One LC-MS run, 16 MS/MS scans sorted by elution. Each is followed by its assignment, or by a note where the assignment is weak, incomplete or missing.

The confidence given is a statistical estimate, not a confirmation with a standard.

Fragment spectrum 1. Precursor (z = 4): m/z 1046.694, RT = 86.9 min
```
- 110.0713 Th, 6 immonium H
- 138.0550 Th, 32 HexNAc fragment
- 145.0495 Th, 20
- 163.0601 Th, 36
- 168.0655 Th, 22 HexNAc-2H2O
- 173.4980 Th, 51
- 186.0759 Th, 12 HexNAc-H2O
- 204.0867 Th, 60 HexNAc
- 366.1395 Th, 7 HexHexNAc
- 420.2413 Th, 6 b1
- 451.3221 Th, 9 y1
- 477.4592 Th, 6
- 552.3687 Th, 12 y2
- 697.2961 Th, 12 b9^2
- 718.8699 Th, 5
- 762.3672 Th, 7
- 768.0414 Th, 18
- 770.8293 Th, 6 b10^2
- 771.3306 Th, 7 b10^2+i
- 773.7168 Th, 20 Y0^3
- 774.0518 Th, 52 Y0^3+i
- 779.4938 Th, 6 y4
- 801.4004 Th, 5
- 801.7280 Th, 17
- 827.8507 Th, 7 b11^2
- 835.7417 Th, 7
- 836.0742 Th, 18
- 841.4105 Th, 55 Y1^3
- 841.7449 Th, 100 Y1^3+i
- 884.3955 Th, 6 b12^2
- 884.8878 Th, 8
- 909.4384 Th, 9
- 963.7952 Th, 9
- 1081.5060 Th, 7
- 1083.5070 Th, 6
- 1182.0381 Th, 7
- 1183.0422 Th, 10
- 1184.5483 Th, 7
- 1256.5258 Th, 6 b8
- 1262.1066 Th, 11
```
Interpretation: (+304.21)-DTC(+57.02)AQEC(+57.02)SHFN(+1864.63)LTK(+304.21) - 0.90
Share of listed intensity explained: 63%

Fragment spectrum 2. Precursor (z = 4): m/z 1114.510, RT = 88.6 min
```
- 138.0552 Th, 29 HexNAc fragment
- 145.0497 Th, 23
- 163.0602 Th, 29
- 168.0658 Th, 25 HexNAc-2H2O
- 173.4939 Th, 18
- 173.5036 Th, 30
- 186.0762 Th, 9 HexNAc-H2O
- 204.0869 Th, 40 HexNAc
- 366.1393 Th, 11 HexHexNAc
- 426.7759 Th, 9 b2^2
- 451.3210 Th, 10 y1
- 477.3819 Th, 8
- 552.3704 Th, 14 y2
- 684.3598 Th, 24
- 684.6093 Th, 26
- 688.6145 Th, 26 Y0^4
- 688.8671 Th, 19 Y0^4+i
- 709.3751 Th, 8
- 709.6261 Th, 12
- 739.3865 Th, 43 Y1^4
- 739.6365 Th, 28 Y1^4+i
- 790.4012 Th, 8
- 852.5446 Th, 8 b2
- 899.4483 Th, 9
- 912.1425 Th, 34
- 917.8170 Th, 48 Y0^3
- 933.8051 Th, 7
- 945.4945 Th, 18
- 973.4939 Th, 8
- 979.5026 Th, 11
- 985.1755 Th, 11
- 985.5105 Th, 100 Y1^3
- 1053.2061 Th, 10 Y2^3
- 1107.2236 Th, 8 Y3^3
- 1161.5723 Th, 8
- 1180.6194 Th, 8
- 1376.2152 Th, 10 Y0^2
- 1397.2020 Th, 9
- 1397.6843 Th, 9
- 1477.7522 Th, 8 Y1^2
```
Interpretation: (+304.21)-K(+304.21)DTC(+57.02)AQEC(+57.02)SHFN(+1702.58)LTK(+304.21) at M+1 - 0.90
Share of listed intensity explained: 59%

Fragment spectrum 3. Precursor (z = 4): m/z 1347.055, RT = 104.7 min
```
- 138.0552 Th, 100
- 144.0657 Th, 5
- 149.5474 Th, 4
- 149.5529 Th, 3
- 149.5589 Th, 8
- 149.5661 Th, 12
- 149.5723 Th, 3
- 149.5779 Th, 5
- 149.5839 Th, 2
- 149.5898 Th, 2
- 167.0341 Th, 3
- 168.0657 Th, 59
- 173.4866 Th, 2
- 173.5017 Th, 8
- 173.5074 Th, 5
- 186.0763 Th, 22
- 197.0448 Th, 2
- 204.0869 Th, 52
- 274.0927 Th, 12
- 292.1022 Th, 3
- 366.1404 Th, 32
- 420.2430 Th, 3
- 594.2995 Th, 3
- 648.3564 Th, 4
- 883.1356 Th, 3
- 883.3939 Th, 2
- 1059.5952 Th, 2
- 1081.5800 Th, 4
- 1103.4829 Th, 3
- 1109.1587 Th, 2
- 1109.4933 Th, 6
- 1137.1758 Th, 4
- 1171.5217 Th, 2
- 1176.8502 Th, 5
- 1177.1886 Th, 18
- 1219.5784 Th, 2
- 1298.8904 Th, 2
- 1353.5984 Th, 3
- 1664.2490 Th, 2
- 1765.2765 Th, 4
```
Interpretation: unknown

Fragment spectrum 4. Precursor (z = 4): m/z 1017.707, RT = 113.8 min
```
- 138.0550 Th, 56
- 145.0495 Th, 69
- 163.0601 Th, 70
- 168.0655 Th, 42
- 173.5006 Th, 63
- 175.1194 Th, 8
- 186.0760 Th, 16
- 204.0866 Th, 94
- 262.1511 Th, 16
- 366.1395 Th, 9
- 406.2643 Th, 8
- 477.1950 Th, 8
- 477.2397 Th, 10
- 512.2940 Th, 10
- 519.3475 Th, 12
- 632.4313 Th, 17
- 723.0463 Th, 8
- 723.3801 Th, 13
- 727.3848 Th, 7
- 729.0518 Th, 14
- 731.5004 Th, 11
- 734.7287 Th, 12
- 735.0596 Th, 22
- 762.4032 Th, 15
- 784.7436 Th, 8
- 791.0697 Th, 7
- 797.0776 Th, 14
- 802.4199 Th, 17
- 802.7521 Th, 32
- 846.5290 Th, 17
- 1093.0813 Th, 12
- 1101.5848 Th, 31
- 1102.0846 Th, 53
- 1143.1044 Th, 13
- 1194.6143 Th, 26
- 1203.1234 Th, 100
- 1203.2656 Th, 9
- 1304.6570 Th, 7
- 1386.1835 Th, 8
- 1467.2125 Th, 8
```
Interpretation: no peptide assigned

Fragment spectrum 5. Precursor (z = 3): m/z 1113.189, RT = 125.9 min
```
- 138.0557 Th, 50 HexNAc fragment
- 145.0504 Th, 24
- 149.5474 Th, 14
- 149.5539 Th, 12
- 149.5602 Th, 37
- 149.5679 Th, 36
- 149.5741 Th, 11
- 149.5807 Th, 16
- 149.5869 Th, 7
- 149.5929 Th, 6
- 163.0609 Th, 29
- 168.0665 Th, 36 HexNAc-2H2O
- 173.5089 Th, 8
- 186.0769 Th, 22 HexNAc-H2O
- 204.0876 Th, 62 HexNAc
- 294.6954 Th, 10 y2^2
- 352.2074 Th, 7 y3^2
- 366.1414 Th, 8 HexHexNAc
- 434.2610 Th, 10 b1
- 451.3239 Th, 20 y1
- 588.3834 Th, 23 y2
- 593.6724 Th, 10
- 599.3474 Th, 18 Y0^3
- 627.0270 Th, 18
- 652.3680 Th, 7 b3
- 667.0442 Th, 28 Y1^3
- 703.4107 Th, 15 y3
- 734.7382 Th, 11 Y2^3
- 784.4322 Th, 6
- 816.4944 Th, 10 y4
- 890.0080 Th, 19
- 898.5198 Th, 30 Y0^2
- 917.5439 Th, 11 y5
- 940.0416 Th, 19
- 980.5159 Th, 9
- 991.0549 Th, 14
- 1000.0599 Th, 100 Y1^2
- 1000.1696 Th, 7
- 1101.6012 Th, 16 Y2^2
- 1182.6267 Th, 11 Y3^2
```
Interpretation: (+304.21)-EAFN(+1540.53)ITLDHK(+304.21) at M+1 - 0.90
Share of listed intensity explained: 63%

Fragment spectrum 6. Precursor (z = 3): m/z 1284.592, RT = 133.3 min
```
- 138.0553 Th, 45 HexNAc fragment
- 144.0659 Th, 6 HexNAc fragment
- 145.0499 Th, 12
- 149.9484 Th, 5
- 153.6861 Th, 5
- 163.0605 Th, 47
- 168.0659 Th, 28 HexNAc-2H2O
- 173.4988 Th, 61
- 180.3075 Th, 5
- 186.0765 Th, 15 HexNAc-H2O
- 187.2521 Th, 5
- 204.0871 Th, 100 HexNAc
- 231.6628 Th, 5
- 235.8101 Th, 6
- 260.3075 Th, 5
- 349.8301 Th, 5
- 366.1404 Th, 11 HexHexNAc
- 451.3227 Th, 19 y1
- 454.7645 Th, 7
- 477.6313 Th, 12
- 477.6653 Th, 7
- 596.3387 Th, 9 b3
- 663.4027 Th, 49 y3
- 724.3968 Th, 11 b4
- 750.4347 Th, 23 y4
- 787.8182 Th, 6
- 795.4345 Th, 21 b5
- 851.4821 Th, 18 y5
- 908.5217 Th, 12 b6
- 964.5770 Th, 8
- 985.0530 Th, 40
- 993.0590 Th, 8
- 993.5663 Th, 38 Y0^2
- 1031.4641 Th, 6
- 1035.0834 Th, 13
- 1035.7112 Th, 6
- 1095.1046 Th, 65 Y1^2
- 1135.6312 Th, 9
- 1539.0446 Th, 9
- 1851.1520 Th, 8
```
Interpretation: (+304.21)-GAYQALN(+1864.63)LTSPDK(+304.21) at M+1 - 0.90
Share of listed intensity explained: 61%

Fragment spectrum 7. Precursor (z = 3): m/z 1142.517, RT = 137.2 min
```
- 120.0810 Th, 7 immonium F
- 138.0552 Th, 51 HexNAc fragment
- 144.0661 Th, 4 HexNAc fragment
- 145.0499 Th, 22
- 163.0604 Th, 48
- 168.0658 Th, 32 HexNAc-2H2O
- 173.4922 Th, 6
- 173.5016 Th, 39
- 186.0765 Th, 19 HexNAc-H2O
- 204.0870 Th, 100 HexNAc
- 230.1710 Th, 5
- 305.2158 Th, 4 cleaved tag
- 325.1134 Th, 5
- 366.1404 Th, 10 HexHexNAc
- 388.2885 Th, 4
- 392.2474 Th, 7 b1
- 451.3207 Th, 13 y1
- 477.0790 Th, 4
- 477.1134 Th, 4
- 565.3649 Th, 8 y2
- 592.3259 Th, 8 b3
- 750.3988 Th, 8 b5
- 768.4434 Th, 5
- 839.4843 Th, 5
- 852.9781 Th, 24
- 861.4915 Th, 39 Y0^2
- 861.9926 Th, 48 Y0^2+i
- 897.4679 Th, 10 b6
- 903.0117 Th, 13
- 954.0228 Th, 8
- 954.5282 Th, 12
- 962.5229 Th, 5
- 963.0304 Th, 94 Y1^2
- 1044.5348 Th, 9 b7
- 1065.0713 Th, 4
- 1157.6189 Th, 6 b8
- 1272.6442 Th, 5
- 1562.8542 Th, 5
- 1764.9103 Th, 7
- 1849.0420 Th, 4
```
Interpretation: (+304.21)-SAEGTFFIN(+1702.58)K(+304.21) at M+1 - 0.90
Share of listed intensity explained: 67%

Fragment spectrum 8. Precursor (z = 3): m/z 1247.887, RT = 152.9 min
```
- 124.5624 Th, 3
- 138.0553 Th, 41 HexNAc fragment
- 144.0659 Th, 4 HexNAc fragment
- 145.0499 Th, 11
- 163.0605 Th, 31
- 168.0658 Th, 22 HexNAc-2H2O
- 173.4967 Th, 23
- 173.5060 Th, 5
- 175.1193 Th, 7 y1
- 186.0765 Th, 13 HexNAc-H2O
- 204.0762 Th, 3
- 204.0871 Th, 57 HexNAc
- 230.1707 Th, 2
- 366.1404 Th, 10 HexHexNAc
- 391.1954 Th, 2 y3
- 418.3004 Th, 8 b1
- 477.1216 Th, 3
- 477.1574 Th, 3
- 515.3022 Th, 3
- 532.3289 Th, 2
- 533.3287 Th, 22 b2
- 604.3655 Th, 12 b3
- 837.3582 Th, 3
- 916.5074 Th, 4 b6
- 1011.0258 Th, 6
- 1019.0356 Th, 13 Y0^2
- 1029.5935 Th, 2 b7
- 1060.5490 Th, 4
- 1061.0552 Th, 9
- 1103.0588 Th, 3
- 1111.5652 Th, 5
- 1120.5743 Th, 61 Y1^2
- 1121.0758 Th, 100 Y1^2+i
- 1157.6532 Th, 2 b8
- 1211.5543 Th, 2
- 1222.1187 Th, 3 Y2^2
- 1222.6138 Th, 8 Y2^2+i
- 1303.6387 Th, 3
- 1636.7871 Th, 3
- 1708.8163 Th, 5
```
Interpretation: (+304.21)-LDAPTNLQFVN(+1702.58)ETDR at M+2 - 0.90
Share of listed intensity explained: 75%

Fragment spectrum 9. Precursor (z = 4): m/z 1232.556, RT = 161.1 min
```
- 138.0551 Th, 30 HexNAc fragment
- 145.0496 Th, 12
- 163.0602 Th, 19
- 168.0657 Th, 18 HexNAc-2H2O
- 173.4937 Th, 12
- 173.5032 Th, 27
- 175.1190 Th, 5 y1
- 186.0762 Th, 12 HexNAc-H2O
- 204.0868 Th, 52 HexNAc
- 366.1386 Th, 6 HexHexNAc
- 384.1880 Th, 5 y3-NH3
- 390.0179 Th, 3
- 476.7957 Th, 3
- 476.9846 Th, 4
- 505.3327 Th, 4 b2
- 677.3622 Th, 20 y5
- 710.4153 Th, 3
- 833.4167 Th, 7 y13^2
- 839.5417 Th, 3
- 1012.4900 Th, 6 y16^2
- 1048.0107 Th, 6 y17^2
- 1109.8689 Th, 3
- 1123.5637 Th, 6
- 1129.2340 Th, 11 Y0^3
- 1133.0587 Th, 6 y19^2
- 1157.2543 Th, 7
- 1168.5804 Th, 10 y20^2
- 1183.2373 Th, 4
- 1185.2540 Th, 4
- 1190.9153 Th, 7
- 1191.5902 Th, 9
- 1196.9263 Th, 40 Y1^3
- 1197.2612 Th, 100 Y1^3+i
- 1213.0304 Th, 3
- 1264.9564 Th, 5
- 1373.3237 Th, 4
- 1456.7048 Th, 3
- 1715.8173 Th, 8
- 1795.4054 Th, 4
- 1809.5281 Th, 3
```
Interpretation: (+304.21)-SLSN(+1540.53)QTDAGLATQENLYERPTDYLPER at M+1 - 0.90
Share of listed intensity explained: 68%

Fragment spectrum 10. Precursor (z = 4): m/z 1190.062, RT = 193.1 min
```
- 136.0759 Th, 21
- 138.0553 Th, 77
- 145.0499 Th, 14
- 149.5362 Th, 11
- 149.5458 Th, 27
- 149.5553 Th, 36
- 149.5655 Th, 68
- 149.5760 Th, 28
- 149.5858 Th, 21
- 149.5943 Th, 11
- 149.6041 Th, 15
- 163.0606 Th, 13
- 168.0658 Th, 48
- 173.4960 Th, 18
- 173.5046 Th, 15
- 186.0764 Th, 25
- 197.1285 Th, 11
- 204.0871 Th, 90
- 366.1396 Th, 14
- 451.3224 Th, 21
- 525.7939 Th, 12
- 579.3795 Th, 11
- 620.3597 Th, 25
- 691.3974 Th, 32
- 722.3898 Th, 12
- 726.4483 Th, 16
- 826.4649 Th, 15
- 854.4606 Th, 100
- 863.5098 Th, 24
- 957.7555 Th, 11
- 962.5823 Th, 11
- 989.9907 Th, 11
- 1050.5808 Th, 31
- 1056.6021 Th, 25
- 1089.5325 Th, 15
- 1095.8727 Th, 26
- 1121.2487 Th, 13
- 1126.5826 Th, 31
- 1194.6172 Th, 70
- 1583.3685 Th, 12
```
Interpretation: no confident match

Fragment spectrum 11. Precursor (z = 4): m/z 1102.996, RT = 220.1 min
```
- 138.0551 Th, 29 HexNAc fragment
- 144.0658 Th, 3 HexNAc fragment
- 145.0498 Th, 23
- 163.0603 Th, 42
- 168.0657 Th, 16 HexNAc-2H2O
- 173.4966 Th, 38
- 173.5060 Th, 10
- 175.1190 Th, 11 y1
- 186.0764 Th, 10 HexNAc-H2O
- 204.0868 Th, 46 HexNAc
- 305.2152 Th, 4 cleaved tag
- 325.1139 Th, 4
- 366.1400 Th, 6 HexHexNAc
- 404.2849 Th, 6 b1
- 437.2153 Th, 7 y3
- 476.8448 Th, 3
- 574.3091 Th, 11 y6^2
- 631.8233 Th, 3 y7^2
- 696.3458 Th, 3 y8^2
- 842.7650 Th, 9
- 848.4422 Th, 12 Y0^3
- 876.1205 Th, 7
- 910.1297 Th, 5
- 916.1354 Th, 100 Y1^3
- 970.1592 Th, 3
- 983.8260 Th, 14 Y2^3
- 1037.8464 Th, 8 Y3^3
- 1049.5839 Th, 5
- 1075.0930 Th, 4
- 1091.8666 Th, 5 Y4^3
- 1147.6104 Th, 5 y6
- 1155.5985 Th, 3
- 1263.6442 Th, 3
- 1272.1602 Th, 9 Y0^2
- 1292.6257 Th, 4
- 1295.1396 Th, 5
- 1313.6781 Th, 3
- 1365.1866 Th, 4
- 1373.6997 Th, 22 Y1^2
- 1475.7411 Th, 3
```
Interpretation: (+304.21)-VWN(+1864.63)STFIEDYK(+304.21)DFDR at M+1 - 0.90
Share of listed intensity explained: 65%

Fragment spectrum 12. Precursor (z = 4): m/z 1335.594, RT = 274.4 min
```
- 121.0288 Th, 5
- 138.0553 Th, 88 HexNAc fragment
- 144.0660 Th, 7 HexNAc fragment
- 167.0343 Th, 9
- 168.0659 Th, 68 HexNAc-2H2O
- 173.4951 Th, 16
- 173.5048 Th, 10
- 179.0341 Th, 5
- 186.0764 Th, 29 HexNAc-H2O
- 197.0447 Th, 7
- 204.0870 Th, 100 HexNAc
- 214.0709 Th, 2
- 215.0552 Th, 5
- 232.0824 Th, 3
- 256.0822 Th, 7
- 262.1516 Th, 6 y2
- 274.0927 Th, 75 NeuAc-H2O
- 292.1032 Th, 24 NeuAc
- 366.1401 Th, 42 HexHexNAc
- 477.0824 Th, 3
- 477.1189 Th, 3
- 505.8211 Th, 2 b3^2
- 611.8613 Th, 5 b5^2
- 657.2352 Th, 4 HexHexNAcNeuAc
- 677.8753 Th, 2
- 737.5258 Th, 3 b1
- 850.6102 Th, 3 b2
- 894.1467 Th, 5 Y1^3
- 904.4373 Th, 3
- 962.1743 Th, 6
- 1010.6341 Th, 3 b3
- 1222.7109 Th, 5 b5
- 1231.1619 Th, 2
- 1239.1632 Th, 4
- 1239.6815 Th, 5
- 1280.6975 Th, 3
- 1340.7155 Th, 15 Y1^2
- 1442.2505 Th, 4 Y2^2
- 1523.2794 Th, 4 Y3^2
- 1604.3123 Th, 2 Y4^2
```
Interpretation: (+304.21)-K(+304.21)LC(+57.02)PDC(+57.02)PLLAPLN(+2861.00)DSR at M+1 - 0.90
Share of listed intensity explained: 83%

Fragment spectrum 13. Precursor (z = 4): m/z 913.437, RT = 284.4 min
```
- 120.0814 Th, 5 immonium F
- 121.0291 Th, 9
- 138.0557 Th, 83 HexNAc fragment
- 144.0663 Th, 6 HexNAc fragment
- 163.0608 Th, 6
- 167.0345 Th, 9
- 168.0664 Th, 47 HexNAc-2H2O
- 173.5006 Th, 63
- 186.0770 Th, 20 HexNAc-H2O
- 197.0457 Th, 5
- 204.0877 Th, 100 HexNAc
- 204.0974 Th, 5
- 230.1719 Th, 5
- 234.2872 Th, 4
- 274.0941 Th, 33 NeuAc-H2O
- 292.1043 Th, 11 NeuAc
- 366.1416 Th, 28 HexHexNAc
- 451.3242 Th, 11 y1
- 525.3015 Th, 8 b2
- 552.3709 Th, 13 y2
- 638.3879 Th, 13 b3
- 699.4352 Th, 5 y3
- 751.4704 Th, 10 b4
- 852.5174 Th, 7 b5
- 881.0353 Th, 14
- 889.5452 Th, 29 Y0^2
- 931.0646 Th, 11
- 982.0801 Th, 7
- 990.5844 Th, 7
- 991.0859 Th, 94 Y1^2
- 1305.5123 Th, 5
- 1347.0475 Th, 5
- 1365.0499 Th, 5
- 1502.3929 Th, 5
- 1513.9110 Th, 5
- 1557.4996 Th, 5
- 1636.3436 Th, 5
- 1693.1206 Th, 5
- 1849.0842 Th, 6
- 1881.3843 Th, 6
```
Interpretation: (+304.21)-GYLLTLN(+1872.65)FTK(+304.21) - 0.90
Share of listed intensity explained: 73%

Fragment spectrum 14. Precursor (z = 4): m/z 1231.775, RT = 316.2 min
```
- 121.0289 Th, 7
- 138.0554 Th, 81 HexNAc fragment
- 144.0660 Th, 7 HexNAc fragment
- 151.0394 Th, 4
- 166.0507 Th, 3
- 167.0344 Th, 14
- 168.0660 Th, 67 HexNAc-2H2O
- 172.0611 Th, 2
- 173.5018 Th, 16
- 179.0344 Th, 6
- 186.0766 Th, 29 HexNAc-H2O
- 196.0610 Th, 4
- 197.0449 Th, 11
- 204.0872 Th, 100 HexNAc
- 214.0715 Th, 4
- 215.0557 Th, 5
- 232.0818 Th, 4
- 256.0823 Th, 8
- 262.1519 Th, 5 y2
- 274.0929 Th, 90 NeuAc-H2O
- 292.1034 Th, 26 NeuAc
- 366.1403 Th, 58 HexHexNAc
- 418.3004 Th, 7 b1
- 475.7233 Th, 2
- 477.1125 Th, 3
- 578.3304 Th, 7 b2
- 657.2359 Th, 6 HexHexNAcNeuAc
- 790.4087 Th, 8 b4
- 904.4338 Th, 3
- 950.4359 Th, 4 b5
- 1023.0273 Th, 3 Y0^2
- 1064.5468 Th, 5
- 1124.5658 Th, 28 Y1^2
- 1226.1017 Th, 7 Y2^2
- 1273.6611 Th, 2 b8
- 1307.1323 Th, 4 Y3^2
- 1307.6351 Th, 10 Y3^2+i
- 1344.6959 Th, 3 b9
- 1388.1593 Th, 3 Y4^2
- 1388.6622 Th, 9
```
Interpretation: (+304.21)-LC(+57.02)PDC(+57.02)PLLAPLNDSR plus an N-glycan near 2879 Da; its composition is open - 0.90

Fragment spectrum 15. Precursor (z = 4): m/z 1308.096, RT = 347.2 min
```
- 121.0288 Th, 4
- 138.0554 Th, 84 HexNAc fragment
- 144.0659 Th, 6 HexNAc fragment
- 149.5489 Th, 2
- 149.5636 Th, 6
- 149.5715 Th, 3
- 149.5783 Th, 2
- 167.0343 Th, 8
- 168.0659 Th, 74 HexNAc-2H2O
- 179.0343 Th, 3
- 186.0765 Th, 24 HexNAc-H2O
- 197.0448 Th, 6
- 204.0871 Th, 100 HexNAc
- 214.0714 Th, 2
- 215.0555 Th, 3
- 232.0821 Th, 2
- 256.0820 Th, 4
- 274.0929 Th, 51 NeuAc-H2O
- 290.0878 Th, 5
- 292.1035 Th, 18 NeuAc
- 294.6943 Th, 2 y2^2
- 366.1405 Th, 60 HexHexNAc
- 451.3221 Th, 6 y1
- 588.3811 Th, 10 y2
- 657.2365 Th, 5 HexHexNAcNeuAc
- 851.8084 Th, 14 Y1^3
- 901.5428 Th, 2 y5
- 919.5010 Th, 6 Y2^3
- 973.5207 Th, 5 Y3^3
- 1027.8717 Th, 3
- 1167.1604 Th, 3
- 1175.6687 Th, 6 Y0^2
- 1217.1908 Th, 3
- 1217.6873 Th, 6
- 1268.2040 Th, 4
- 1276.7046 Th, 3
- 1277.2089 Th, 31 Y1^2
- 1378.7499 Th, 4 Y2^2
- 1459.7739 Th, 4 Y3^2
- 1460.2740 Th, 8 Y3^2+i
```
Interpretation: (+304.21)-GLGFNLTELAEAEIHK(+304.21), glycosylated (about 2879 Da of glycan, composition uncertain) - 0.90

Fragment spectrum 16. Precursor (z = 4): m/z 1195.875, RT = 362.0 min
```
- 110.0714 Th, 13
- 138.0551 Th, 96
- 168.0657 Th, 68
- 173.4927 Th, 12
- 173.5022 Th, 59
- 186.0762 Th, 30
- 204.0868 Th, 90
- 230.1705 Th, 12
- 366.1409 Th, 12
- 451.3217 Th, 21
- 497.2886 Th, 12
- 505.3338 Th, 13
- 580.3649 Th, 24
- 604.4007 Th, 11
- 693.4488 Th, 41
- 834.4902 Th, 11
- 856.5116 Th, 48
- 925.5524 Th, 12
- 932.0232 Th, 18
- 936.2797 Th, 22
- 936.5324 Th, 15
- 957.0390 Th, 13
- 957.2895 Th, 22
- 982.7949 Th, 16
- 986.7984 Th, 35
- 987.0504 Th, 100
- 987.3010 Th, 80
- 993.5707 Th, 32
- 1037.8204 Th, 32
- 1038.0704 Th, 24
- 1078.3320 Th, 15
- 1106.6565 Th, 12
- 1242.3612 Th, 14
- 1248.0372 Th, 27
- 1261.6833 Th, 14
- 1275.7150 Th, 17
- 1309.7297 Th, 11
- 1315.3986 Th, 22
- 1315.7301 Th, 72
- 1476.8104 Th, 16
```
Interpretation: unidentified

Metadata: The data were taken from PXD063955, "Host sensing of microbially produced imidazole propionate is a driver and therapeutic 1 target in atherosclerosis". The sample comes from Mus musculus. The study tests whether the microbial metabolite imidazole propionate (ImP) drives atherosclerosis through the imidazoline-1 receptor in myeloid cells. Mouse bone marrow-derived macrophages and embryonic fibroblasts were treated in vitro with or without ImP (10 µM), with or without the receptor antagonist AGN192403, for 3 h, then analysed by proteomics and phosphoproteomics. Protease used: trypsin. Acquisition details: instrument Orbitrap Fusion, fragmentation HCD.